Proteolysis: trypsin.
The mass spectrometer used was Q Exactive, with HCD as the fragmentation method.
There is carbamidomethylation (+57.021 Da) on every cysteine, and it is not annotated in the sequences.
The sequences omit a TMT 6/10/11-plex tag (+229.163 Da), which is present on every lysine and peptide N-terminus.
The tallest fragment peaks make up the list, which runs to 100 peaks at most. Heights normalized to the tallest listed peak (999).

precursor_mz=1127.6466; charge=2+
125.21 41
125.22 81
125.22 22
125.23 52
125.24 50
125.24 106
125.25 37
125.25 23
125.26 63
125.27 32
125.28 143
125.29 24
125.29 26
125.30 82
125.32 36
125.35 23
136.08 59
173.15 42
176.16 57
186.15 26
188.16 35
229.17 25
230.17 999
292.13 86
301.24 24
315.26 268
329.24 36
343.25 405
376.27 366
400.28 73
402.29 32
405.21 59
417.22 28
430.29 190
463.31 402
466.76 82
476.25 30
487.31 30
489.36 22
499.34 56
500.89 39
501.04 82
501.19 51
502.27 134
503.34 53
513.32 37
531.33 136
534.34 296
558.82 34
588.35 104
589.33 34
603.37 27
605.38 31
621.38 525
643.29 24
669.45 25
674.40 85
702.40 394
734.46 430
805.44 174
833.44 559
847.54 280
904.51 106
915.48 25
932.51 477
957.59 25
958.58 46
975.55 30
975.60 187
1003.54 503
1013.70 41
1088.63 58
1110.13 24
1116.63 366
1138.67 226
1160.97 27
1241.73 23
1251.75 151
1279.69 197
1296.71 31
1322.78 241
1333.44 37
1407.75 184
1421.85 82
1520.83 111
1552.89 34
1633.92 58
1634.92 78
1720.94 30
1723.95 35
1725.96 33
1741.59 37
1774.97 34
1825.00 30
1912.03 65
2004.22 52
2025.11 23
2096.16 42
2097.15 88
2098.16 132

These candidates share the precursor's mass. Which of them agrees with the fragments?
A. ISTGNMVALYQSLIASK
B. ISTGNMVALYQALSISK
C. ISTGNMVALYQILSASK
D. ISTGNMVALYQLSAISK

ISTGNMVALYQILSASK (C).

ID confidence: 0.99
Peak assignments: 136.08 is imm Y | 230.17 is whole tag | 292.13 is int YQ | 315.26 is a1 | 343.25 is b1 | 376.27 is y1 | 402.29 is a2 | 405.21 is int LYQ | 430.29 is b2 | 463.31 is y2 | 476.25 is int ALYQ | 503.34 is a3 | 513.32 is b3-H2O | 531.33 is b3 | 534.34 is y3 | 588.35 is b4 | 603.37 is y4-H2O | 621.38 is y4 | 674.40 is a5 | 702.40 is b5 | 734.46 is y5 | 805.44 is a6 | 833.44 is b6 | 847.54 is y6 | 904.51 is a7 | 915.48 is b7-NH3 | 932.51 is b7 | 957.59 is y7-H2O | 958.58 is y7-NH3 | 975.55 is a8 | 975.60 is y7 | 1003.54 is b8 | 1088.63 is a9 | 1116.63 is b9 | 1138.67 is y8 | 1251.75 is y9 | 1279.69 is b10 | 1322.78 is y10 | 1407.75 is b11 | 1421.85 is y11 | 1520.83 is b12 | 1552.89 is y12 | 1633.92 is b13 | 1634.92 is b13 iso1 | 1720.94 is b14 | 1723.95 is y14 | 1825.00 is y15 | 1912.03 is y16